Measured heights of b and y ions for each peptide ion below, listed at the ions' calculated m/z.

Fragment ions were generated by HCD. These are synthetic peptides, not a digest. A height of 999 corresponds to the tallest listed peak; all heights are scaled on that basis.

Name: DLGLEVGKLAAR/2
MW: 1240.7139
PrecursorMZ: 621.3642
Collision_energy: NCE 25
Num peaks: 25
175.119 80 y1
229.118 150 b2
246.156 60 y2
286.140 509 b3
317.193 100 y3
357.735 20 y7 2+
399.224 230 b4
422.256 150 y8 2+
430.277 150 y4
478.798 190 y9 2+
507.309 999 y10 2+
528.266 280 b5
558.372 100 y5
563.851 749 y11 2+
615.394 809 y6
627.335 160 b6
684.356 30 b7
714.462 480 y7
812.451 20 b8
843.505 490 y8
925.535 40 b9
956.589 40 y9
996.572 20 b10
1013.610 190 y10
1067.609 30 b11

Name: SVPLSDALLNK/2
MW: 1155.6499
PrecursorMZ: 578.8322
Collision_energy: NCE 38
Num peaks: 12
147.113 220 y1
187.108 200 b2
261.156 669 y2
284.160 20 b3
374.240 440 y3
485.782 230 y9 2+
487.324 190 y4
558.361 290 y5
673.388 150 y6
760.420 999 y7
873.504 470 y8
970.557 210 y9

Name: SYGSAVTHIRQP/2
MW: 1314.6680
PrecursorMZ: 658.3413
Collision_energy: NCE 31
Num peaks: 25
116.071 240 y1
244.129 50 y2
251.103 390 b2
308.124 210 b3
376.214 150 y6 2+
395.156 60 b4
400.230 380 y3
425.748 110 y7 2+
461.267 120 y8 2+
466.193 100 b5
504.783 140 y9 2+
513.314 310 y4
533.294 500 y10 2+
565.262 60 b6
600.810 200 b11 2+
614.825 130 y11 2+
650.373 529 y5
751.421 999 y6
803.368 90 b8
850.489 500 y7
916.452 60 b9
921.526 340 y8
1008.559 110 y9
1065.580 629 y10
1072.553 80 b10

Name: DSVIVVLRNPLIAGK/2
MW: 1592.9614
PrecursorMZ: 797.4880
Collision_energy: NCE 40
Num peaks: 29
147.113 442 y1
203.066 384 b2
204.134 999 y2
275.171 980 y3
302.135 922 b3
388.255 250 y4
415.219 615 b4
441.774 58 b8 2+
498.795 58 b9 2+
514.287 288 b5
547.322 19 b10 2+
590.382 38 y11 2+
598.392 135 y6
613.356 96 b6
646.924 38 y12 2+
696.458 58 y13 2+
712.435 38 y7
726.440 19 b7
868.536 115 y8
882.541 192 b8
981.620 230 y9
996.584 577 b9
1080.689 384 y10
1093.636 38 b10
1179.757 557 y11
1206.720 211 b11
1292.841 250 y12
1319.805 77 b12
1390.842 19 b13

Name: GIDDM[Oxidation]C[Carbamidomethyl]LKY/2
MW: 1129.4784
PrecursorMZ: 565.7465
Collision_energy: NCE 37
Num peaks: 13
171.113 460 b2
182.081 310 y1
286.140 80 b3
310.176 999 y2
365.667 10 y5 2+
401.167 30 b4
423.260 130 y3
548.202 30 b5
583.291 170 y4
708.233 20 b6
730.326 110 y5
845.353 90 y6
960.380 290 y7

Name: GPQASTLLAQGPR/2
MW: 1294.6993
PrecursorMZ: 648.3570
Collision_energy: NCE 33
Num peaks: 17
155.081 180 b2
175.119 20 y1
272.172 30 y2
283.140 230 b3
329.193 160 y3
354.177 160 b4
441.209 50 b5
457.252 110 y4
528.289 320 y5
619.846 40 y12 2+
641.373 410 y6
655.341 10 b7
754.457 330 y7
855.505 490 y8
942.537 999 y9
1013.574 759 y10
1141.632 250 y11